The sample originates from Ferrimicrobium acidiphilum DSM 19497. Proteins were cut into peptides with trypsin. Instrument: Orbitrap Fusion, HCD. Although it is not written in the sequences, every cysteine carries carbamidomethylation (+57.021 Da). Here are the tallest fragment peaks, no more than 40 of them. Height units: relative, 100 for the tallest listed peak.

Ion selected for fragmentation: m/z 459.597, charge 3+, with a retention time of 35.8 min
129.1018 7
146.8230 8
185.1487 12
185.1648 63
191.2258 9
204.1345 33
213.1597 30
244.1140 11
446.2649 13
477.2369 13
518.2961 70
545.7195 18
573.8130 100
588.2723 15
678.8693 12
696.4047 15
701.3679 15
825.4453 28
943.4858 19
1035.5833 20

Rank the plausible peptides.
  LVEPLEHILEGK - secure

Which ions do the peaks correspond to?
ion	m/z
y1-H2O	129.1018
a2	185.1648
y2	204.1345
b2	213.1597
y4	446.2649
y9++	518.2961
y10-H2O++	573.8130
y6	696.4047
y7	825.4453
y9	1035.5833

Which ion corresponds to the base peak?
The peak at m/z 573.8130 is y10-H2O++: the last 10 residues (EPLEHILEGK), charge 2+ after loss of water.